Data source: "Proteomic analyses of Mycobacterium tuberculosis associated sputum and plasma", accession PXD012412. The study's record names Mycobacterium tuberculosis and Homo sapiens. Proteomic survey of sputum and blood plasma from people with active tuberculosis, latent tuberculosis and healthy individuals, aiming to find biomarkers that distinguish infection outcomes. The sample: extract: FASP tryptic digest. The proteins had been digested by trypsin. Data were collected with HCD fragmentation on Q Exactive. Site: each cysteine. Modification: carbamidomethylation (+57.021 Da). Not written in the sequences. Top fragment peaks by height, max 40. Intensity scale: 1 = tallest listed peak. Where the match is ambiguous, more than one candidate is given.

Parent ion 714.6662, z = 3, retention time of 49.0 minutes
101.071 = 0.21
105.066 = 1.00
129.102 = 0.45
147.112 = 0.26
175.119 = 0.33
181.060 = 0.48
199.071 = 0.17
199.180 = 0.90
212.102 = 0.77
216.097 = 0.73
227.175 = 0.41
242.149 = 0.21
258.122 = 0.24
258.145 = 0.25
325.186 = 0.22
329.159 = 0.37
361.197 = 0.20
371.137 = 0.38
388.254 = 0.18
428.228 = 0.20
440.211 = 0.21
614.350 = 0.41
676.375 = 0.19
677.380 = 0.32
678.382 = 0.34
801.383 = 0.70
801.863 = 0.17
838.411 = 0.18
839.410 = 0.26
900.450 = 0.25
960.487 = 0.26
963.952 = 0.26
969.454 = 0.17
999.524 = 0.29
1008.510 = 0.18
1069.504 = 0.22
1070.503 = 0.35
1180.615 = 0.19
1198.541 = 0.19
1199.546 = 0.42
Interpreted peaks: 216.097 -> b2, 129.102 -> y1-H2O, 614.350 -> y5, 963.952 -> y16++, 147.112 -> y1, 258.145 -> y2-NH3, 101.071 -> immonium Q, 388.254 -> y3, 1008.510 -> y8, 199.071 -> b2-NH3, 801.863 -> y13++
Proposed peptide: SQPNLDTCAFHEQPELQK
Assignment confidence: 90%
Modified residues: only the fixed ones
Elemental formula: C91H140N26O32S
Precursor mass error: -3.7 ppm
Backbone bonds with an ion: 6 of 17
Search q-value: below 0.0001
Measured neutral mass: 2140.977 Da